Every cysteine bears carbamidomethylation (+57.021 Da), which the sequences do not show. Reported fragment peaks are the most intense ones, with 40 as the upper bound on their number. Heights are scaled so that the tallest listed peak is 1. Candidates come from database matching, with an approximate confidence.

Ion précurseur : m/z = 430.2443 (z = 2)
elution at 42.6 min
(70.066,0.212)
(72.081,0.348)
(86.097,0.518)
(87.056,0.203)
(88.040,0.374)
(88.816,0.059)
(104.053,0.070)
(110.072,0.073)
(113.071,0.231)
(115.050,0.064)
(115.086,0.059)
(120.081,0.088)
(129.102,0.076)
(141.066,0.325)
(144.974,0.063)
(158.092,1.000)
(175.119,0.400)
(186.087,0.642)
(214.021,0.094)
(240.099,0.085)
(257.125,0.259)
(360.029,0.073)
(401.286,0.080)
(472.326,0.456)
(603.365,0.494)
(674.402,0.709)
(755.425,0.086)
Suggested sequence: NAAMALLR
ID confidence: 0.99
Chemical formula: C36H66N12O10S | Calculated mass: 858.4746 Da | Precursor error: -0.6 ppm | Intensity explained: 69%
Fragment annotation:
y1 +R 175.119
y3 +LL 401.286
y4 +A 472.326
y5 +M 603.365
y6 +A 674.402
b2 +NA 186.087
b3 +A 257.125
b3-NH3 240.099
a1 87.056
a2 158.092
imm(L/I) 86.097
imm(M) 104.053

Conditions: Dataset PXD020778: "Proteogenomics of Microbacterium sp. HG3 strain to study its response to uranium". The material is from Microbacterium sp. Sample conditions: strain: HG3. Digestion: trypsin. Acquisition was done on Q Exactive HF.